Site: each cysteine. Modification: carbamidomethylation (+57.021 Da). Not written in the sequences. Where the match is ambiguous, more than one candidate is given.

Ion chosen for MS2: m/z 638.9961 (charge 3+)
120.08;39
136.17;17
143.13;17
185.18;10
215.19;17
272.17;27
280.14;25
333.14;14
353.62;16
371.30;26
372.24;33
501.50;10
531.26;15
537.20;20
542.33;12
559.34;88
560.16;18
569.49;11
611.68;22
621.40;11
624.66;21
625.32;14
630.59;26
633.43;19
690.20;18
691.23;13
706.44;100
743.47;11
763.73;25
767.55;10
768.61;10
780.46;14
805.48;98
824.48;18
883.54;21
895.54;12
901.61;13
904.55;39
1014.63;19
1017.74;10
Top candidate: EIM[Oxidation]FLQELAGHENIVR - very strong, 99%
Modifications: oxidation on M3 | Molecular formula: C84H135N23O26S | Calculated monoisotopic mass: 1913.9669 Da | Intensity explained: 25% | Bonds covered: 8 of 15 | From protein: Mitogen-activated protein kinase (TGME49_233010, S8GK09) | Position in protein: 60-75 | Taxon: Toxoplasma gondii
Explained peaks: 501.50 = y(4), 630.59 = y(5), 767.55 = y(6), 824.48 = y(7), 895.54 = y(8), 569.49 = y(10) 2+, 690.20 = y(12) 2+, 763.73 = y(13) 2+, 537.20 = b(4), 372.24 = b(3)-H2O, 215.19 = a(2), 120.08 = immonium F

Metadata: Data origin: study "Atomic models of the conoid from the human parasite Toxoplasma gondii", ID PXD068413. Derived from Toxoplasma gondii. Isolated conoid preparation run on 12% Bis-Tris SDS-PAGE, lanes cut into three sections and pooled, in-gel trypsin digestion; 2 h gradient on C18 CSH nanocolumn, Orbitrap Eclipse OT-IT-HCD. The proteins had been digested by trypsin. What were the spectra measured on? Orbitrap Eclipse. Fragments were measured at unit resolution, so match them within 0.5 m/z.